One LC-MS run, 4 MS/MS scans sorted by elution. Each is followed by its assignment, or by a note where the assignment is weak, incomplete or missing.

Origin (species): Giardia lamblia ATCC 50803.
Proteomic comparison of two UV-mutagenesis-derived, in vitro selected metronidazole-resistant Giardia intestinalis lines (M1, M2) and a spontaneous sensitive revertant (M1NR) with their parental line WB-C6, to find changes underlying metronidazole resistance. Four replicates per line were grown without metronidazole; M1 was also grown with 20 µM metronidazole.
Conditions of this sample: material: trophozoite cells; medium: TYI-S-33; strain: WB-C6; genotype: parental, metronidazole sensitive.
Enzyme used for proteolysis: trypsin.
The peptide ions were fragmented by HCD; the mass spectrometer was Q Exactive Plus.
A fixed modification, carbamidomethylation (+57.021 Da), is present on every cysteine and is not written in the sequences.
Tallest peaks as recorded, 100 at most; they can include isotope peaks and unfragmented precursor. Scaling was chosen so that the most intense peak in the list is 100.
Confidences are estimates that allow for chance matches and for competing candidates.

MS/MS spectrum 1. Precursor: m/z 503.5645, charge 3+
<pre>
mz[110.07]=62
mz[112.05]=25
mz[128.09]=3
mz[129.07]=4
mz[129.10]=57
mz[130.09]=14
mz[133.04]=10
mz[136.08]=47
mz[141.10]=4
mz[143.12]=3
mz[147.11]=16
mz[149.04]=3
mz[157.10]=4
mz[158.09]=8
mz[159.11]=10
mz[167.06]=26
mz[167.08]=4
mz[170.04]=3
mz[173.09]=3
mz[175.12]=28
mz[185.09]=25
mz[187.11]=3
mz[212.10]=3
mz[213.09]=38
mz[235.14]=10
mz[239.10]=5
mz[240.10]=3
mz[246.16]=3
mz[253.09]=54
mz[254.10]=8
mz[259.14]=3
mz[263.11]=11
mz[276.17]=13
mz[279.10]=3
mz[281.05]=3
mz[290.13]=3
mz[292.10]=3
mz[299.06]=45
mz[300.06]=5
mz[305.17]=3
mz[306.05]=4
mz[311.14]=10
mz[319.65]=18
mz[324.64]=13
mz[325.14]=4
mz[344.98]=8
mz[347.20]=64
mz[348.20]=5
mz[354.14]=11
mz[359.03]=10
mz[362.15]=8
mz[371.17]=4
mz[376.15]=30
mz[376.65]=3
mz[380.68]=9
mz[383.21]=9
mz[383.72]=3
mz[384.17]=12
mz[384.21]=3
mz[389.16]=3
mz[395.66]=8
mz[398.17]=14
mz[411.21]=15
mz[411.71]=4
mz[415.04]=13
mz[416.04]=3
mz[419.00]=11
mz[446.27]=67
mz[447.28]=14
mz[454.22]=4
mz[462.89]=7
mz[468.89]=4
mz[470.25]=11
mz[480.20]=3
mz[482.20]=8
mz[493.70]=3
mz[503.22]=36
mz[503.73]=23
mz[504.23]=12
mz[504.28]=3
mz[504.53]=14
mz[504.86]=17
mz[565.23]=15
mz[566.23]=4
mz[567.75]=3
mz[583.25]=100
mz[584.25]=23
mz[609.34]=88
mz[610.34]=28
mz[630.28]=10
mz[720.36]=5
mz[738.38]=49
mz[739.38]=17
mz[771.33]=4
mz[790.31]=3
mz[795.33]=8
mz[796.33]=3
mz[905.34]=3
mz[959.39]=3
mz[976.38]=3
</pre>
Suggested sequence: unassigned

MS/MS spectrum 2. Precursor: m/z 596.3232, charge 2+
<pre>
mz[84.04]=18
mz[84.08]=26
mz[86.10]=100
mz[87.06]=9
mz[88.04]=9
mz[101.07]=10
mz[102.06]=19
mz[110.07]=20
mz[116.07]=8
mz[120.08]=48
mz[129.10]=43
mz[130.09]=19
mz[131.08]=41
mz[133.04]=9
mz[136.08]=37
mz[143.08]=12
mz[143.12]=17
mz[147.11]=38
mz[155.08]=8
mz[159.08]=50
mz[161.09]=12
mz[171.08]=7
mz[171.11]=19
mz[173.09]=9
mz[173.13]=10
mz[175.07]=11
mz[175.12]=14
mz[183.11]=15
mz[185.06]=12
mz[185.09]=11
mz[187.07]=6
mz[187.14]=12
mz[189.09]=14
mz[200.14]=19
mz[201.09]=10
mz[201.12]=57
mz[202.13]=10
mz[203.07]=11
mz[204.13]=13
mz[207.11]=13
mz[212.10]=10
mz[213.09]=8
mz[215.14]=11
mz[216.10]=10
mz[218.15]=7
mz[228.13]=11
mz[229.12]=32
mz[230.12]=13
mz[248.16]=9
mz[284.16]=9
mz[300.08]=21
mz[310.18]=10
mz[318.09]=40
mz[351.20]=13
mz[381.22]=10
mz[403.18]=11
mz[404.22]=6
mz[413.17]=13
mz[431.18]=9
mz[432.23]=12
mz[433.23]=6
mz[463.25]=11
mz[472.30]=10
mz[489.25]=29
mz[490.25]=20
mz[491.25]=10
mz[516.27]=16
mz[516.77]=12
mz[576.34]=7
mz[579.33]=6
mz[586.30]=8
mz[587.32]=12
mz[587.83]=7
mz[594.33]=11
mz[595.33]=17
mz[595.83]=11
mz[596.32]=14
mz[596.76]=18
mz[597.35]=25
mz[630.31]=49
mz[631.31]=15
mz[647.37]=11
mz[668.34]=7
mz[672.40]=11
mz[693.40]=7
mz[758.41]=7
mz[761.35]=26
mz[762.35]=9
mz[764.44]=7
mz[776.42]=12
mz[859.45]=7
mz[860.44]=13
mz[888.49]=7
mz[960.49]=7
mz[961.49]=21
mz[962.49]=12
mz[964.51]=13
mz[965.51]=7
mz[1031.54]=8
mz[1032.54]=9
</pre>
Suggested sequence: QVAEAVGYGAVK
Estimated probability: 45%
Alternatives: something unlisted 55%
Fragment ions: 129.10 is y1-H2O | 147.11 is y1 | 136.08 is immonium Y | 84.08 is immonium K-NH3 | 130.09 is y1-NH3 | 102.06 is immonium E | 200.14 is a2 | 84.04 is immonium E-H2O | 964.51 is y10 | 587.32 is parent-H2O++ | 228.13 is b2 | 594.33 is y6 | 101.07 is a1 | 587.83 is parent-H2O++ isotope | 764.44 is y8 | 965.51 is y10 isotope | 693.40 is y7

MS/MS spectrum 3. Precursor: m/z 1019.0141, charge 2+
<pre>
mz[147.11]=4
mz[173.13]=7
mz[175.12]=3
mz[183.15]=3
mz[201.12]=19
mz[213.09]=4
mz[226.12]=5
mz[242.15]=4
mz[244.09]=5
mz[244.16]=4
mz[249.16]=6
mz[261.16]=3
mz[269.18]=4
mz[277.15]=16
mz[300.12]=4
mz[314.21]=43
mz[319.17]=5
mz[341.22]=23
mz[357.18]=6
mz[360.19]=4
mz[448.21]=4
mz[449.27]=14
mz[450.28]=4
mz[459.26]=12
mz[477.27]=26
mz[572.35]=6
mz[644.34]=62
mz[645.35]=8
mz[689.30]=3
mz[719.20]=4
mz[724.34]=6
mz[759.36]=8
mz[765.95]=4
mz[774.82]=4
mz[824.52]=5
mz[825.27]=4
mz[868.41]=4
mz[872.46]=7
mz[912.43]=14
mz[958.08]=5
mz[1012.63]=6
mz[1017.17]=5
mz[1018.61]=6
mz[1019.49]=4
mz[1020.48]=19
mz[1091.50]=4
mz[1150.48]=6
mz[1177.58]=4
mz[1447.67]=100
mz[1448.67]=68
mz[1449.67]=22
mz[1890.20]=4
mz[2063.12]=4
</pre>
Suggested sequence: TVLYIPSFEDLDPVEGSR
Estimated probability: 99%
Alternatives: n/a
Molecular formula: C92H141N21O31
Calculated mass: 2036.0102 Da
Backbone bonds with an ion: 8 of 17
Order not fixed by the main ion series: T1-V2, P6-L11, P13-E15, G16-S17
Fragment ions: 1447.67 is y13 | 1448.67 is y13 isotope | 644.34 is y6 | 314.21 is b3 | 477.27 is b4 | 1449.67 is y13 2nd isotope | 201.12 is b2 | 277.15 is int(LY) | 449.27 is a4 | 459.26 is b4-H2O | 645.35 is y6 isotope | 759.36 is y7 | 173.13 is a2 | 572.35 is b5-H2O | 724.34 is y13++ | 249.16 is int(LY-CO) | 319.17 is y3 | 450.28 is a4 isotope | 213.09 is int(DP) | 175.12 is y1

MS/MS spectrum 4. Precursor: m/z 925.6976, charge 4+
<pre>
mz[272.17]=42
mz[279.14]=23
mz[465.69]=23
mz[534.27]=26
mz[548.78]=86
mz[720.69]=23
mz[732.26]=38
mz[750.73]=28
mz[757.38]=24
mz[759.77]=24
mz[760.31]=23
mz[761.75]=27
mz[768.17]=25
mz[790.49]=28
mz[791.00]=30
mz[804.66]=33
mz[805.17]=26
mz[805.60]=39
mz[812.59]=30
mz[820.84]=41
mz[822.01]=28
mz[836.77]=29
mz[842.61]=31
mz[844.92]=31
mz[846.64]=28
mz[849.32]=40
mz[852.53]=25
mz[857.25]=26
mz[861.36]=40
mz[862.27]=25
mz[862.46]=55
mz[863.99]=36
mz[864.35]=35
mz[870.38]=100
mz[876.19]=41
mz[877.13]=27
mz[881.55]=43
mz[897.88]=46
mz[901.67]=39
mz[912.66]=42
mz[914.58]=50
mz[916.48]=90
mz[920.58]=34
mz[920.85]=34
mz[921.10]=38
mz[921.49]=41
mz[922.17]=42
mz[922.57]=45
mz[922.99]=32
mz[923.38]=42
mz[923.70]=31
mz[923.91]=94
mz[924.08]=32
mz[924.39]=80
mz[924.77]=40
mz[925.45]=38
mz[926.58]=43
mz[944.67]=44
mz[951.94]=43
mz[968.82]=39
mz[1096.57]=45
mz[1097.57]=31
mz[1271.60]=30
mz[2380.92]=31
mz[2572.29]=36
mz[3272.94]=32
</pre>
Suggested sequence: not identified